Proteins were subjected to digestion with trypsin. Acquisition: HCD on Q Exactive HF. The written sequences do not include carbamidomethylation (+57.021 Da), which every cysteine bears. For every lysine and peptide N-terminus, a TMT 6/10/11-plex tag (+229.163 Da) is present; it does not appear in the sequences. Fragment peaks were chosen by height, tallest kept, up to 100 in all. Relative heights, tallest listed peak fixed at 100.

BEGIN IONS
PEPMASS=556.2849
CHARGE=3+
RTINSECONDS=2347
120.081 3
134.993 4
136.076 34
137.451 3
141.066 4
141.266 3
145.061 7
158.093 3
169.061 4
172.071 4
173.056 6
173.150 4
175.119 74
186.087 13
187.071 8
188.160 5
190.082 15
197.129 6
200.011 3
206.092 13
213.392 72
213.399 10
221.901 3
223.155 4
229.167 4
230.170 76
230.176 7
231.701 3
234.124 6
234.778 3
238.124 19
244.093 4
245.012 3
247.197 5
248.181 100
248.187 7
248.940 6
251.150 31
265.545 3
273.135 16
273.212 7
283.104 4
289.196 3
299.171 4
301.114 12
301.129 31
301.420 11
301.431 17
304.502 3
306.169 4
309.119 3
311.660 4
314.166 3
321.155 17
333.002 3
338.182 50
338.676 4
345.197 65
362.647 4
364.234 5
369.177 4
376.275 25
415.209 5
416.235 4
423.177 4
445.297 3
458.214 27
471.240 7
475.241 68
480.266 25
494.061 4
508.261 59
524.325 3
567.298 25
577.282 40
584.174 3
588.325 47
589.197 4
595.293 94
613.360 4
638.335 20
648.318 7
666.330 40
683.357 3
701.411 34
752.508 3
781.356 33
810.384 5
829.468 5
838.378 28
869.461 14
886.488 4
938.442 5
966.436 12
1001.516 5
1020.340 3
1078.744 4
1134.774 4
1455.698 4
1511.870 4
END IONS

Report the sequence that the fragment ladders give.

Given a precursor m/z of 556.2849 and a charge of 3+, the neutral mass equals 1665.833 Da.

The y series is read from the C-terminus and starts from water plus a proton (19.018):
y1 175.119: +156.101 = R
y2 338.182: +163.063 = Y
y3 475.241: +137.059 = H
y4 588.325: +113.084 = L/I
y5 701.411: +113.086 = L/I
y6 829.468: +128.057 = Q
y7 886.488: +57.020 = G
y8 1001.516: +115.028 = D
Intact peptide (MH+) less the final y ion: 665.32 = residues left unassigned

b ions, from the N-terminus, starting at a proton (1.007):
b1 345.197: +344.190 = D with the terminal +229.16
b2 508.261: +163.064 = Y
b3 595.293: +87.032 = S
b4 666.330: +71.037 = A
b5 781.356: +115.026 = D
b6 838.378: +57.022 = G
b7 966.436: +128.058 = Q

The spectrum matches DYSADGQLLHYR, whose calculated mass is 1665.831 Da. The steps do not tell L from I, so the letters chosen there are not shown by the ladders.

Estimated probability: 99%
Assignments: {"175.119": "y1", "338.182": "y2", "475.241": "y3", "238.124": "y3++", "588.325": "y4", "701.411": "y5", "829.468": "y6", "886.488": "y7", "1001.516": "y8", "345.197": "b1", "508.261": "b2", "595.293": "b3", "666.330": "b4", "781.356": "b5", "838.378": "b6", "966.436": "b7", "158.093": "y1-NH3", "321.155": "y2-NH3", "458.214": "y3-NH3", "869.461": "y7-NH3", "577.282": "b3-H2O", "648.318": "b4-H2O", "480.266": "a2", "567.298": "a3", "638.335": "a4", "810.384": "a6", "938.442": "a7", "145.061": "int. DG-CO", "173.056": "int. DG", "186.087": "int. GQ", "187.071": "int. AD", "223.155": "int. LH-CO", "244.093": "int. ADG", "251.150": "int. LH", "273.135": "int. HY-CO", "299.171": "int. GQL", "301.114": "int. DGQ", "301.129": "int. HY", "364.234": "int. LLH", "136.076": "Y immonium", "230.170": "cleaved tag"}